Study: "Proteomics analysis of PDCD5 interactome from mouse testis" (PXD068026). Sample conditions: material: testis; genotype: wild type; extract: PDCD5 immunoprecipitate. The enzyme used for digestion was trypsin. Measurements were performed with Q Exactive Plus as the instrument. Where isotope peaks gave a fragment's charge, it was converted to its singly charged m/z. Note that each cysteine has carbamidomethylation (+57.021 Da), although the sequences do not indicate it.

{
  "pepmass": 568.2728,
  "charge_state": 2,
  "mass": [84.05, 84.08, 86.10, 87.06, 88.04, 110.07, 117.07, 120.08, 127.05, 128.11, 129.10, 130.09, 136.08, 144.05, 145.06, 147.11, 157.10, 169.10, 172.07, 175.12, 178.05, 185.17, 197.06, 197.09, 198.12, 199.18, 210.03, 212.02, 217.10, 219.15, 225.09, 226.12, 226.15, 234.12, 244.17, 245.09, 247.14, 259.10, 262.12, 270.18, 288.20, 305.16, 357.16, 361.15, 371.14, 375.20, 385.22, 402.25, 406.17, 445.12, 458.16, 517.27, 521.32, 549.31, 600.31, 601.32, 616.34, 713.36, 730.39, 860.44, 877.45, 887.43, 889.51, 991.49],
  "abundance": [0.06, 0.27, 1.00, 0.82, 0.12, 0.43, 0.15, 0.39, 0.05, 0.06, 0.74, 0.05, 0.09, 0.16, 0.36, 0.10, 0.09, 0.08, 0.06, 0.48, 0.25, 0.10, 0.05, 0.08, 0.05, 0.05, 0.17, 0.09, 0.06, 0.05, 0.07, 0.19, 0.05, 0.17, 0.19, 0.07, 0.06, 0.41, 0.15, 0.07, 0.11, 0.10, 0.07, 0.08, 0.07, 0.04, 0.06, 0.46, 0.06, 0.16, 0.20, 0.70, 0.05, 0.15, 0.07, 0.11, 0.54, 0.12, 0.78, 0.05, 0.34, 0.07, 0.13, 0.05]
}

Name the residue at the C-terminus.
R (arginine).

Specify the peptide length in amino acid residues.
The peptide is 10 residues long.

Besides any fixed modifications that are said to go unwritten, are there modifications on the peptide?
Modifications to report: none.

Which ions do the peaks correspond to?
y1: 175.12
y2: 288.20
y3: 402.25
y4: 517.27
y5: 616.34
y6: 730.39
y7: 877.45
b2: 145.06
b3: 259.10
b4: 406.17
y3-NH3: 385.22
y6-NH3: 713.36
y7-NH3: 860.44
b2-H2O: 127.05
a2: 117.07
int(GN): 172.07
int(NF-CO): 234.12
int(NF): 262.12
imm. L/I: 86.10
imm. N: 87.06
imm. D: 88.04
imm. F: 120.08

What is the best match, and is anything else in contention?
1. SGNFNVDNIR 90%

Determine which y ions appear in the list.
y1, y2, y3, y4, y5, y6 and y7.

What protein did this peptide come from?
T-complex protein 1 subunit theta (Cct8, P42932), residues 194 to 203.

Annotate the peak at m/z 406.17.
m/z 406.17 represents b4, namely the first 4 residues (SGNF), charge 1+.